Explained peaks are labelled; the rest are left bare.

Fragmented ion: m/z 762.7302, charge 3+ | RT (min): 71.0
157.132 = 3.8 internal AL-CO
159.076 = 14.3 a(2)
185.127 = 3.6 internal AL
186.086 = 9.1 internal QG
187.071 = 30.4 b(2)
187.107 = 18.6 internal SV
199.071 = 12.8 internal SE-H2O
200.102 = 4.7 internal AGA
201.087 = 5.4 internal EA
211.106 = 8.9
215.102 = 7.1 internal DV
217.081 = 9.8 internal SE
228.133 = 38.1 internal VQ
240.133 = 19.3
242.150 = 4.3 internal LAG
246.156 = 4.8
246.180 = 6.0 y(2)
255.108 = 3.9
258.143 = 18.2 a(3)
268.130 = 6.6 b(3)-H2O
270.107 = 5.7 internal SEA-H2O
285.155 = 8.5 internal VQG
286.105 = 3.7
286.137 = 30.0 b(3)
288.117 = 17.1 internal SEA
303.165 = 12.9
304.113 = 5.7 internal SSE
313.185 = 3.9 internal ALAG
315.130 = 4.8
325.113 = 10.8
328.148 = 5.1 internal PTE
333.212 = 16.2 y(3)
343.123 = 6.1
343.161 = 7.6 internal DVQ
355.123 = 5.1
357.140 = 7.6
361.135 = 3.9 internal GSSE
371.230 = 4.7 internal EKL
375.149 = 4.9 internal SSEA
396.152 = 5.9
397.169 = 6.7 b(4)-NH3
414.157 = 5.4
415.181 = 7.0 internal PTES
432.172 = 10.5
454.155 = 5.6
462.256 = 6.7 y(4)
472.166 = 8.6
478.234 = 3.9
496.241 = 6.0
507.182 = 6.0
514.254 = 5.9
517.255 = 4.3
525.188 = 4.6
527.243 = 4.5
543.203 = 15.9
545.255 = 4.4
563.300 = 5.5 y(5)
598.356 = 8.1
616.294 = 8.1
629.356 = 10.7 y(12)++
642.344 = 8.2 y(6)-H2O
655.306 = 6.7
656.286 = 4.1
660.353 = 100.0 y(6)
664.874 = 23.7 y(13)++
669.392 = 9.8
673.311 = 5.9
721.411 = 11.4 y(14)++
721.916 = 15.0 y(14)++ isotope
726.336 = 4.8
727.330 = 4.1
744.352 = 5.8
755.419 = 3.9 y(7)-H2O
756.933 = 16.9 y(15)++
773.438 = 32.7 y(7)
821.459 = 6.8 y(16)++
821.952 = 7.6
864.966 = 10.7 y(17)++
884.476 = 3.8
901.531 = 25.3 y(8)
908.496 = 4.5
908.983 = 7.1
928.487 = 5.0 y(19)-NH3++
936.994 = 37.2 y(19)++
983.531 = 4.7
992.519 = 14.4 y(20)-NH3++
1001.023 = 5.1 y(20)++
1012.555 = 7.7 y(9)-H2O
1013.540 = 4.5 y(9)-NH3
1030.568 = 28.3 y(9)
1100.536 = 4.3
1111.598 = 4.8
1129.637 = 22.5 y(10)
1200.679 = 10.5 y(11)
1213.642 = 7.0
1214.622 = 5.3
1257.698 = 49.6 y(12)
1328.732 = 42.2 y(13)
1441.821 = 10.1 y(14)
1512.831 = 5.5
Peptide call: ADVQGSSEALAGAVEKLPTESVK
Probability correct: 99%
Also possible: none in contention
Modifications: none; Error: -2.8 ppm; Share of listed intensity explained: 74%; Cleavages seen: 19 of 22; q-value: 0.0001; Observed mass: 2285.169 Da; Stretches of unproven order: A1-D2, G5-S6, V22-K23

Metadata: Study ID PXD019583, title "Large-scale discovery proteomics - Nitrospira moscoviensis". Source organism: Nitrospira moscoviensis. Soluble proteins: bead/sonication lysis, TCA precipitation, urea, DTT/IAM, trypsin, high pH RP fractionation (8 fractions). Membranes: French press, ultracentrifugation, DDM solubilisation, LysC/trypsin/chymotrypsin digests, Oasis HLB. Nano-LC DDA on Q Exactive Plus, duplicate injections. Conditions of this sample: run type: fraction series; strain: M-1; genome: NZ_CP011801.1; material: cells; medium: NOB mineral salts medium with nitrite; setting: membrane bioreactor, steady state; extract: soluble protein fraction, high pH reversed-phase fractionated; fraction: high pH fraction 4. The proteins underwent trypsin digestion.